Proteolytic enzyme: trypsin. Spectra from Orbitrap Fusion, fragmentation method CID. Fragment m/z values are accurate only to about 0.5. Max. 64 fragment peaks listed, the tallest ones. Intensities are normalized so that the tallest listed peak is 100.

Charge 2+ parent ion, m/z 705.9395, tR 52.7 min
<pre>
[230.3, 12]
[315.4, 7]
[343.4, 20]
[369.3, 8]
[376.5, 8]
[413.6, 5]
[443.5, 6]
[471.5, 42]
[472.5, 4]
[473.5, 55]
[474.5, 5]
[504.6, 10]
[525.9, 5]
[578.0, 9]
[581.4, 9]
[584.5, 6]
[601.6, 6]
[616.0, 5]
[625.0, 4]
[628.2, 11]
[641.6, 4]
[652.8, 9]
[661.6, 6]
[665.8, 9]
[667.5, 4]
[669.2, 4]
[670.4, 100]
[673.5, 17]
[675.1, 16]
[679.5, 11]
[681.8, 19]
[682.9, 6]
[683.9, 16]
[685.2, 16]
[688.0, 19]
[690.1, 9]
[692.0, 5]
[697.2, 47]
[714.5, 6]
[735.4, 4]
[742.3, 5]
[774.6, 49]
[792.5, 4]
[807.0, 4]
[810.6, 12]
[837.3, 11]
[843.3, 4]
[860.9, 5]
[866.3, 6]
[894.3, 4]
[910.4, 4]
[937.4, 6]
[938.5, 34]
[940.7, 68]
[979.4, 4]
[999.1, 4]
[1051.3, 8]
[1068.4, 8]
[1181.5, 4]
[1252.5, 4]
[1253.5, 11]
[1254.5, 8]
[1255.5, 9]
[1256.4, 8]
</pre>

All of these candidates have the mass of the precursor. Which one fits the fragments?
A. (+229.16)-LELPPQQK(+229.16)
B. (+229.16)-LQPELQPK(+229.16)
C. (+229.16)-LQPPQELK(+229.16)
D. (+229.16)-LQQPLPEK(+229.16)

The peptide is (+229.16)-LQPELQPK(+229.16) (B). Matched b and y ion counts: 7 for A, 12 for B, 7 for C and 5 for D.

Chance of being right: 99%
Interpreted peaks: 315.4 (a1) | 343.4 (b1) | 376.5 (y1) | 443.5 (a2) | 471.5 (b2) | 472.5 (b2 isotope) | 473.5 (y2) | 474.5 (y2 isotope) | 525.9 (y7-18^2+) | 584.5 (y3-17) | 601.6 (y3) | 679.5 (b4-18) | 697.2 (precursor-18^2+) | 714.5 (y4) | 810.6 (b5) | 938.5 (b6) | 940.7 (y6)